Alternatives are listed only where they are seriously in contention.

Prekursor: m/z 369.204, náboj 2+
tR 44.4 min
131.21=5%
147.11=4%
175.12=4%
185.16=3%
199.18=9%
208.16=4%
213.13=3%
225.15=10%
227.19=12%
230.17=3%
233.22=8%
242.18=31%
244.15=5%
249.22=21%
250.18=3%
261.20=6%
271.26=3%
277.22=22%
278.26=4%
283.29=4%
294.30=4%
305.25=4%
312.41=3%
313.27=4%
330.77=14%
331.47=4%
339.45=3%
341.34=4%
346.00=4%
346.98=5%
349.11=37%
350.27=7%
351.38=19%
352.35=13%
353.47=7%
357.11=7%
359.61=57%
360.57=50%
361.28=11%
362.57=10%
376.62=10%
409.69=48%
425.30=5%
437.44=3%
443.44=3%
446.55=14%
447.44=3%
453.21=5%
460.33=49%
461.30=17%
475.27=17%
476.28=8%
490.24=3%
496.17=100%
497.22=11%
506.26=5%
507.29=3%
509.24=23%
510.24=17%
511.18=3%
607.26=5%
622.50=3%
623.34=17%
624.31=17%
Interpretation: AGLAFMK
Est. probability: 95%
Other candidates: none close
Mods: none
Formula: C34H56N8O8S
Order not shown by the fragments: A1-L3
Peak identities:
| m/z | ion |
|---|---|
| 147.11 | y1 |
| 242.18 | b3 |
| 313.27 | b4 |
| 425.30 | y3 |
| 460.33 | b5 |
| 461.30 | b5 iso1 |
| 496.17 | y4 |
| 497.22 | y4 iso1 |

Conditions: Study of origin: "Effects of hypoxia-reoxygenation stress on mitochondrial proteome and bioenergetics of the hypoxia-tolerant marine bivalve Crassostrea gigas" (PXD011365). The specimen is from Magallana gigas. Experimental condition: material: gill mitochondria; extract: phosphoprotein-enriched mitochondrial proteins. The protease here was trypsin. Which fragmentation method? CID. MS2 resolution: low (0.5 m/z tolerance).